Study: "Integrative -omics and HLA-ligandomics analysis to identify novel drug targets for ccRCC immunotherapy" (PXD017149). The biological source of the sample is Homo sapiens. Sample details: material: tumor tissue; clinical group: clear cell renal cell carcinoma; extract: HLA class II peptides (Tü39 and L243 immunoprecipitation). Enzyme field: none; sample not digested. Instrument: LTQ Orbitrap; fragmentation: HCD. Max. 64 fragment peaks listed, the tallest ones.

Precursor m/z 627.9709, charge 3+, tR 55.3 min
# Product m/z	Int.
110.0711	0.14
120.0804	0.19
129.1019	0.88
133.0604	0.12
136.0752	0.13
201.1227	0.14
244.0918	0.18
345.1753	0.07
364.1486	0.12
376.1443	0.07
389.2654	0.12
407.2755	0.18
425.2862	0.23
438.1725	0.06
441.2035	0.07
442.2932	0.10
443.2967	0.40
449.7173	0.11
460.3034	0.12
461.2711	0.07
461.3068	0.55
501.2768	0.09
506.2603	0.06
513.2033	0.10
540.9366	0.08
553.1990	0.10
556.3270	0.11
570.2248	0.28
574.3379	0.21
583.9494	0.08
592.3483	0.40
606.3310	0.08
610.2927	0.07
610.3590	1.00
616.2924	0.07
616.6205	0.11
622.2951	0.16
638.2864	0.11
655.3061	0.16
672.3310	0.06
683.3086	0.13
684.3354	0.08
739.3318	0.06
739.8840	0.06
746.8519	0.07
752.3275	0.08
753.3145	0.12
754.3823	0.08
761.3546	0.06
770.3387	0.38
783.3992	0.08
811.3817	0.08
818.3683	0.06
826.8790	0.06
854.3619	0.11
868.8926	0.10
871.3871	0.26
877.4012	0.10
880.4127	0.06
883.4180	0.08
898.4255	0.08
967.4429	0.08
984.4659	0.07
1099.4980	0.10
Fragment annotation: 770.3387 [y7] | 570.2248 [y5] | 871.3871 [y8] | 120.0804 [F immonium] | 244.0918 [y2-H2O] | 622.2951 [parent-NH3(3+)] | 655.3061 [b5] | 201.1227 [SL internal] | 110.0711 [H immonium] | 136.0752 [Y immonium] | 683.3086 [y6] | 133.0604 [y1] | 753.3145 [y7-NH3] | 364.1486 [TDF internal] | 449.7173 [b7(2+)] | 854.3619 [y8-NH3] | 513.2033 [y4] | 877.4012 [y15(2+)] | 868.8926 [y15-NH3(2+)] | 1099.4980 [y10] | 553.1990 [y5-NH3] | 783.3992 [b6] | 752.3275 [y7-H2O] | 898.4255 [b7] | 967.4429 [y9-NH3] | 984.4659 [y9] | 345.1753 [b3] | 376.1443 [y3] | 441.2035 [b7-NH3(2+)] | 818.3683 [y14-NH3(2+)] | 826.8790 [y14(2+)] | 438.1725 [GHNE internal] | 880.4127 [b7-H2O] | 506.2603 [b8(2+)]
Proposed peptides:
1. KTDFYKDLTSLGHNEN (prob. 0.99)
Mods: none
Chemical formula: C82H124N22O29
Monoisotopic mass: 1880.8905 Da
From protein: Complement component C6 (C6, P13671)
Order not fixed by the main ion series: F4-Y5, N14-E15